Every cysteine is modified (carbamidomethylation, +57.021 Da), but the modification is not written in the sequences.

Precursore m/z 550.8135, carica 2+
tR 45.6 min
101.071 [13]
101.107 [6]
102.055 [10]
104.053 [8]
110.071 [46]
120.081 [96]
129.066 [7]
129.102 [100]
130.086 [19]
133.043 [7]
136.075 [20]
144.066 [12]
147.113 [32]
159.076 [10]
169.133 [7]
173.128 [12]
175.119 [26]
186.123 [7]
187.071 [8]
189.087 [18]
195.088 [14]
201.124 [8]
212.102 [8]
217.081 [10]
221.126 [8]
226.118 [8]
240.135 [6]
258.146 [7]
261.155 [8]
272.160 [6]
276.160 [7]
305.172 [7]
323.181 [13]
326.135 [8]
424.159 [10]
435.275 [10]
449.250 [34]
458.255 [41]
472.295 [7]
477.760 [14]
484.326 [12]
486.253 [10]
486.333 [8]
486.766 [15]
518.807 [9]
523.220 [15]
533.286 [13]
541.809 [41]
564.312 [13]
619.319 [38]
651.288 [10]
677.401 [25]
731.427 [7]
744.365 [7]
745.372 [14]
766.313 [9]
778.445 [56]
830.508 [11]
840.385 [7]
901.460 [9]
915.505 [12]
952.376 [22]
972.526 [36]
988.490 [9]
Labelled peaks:
a1	101.107
immonium E	102.055
immonium H	110.071
immonium F	120.081
y1	175.119
b2	186.123
GH internal	195.088
b3-H2O	305.172
b3	323.181
y3	435.275
y7-H2O++	449.250
y7++	458.255
y8-H2O++	477.760
y8++	486.766
precursor-H2O++	541.809
y4	564.312
y5	677.401
y6	778.445
y7	915.505
y8	972.526
ID: KGHTLEFLR
How sure: 99%
Not ruled out: none
Modifications: none; Monoisotopic mass: 1099.6138 Da; Precursor error: -1.3 ppm; Intensity explained: 47%; Cleavages seen: 7 of 8; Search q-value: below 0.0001; From protein: Asparagine--tRNA ligase (asnS, A0A412XYM1); Residues: 112-120; Stretches of unproven order: F7-L8
Further peaks fit a co-eluting peptide: ISGVAVSPDEK, charge 2, m/z 551.29; its peaks: y1 147.113, b2 201.124, b3 258.146, y7 745.372, y9 901.460, y10 988.490

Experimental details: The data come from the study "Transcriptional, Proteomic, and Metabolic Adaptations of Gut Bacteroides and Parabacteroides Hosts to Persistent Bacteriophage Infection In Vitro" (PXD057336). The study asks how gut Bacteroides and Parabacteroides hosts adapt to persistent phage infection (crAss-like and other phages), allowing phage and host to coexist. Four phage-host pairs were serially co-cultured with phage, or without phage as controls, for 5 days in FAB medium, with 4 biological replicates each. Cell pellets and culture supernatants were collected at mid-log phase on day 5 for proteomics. Protein cleavage by trypsin. Instrument used: Orbitrap Exploris 480. Fragmentation used: HCD.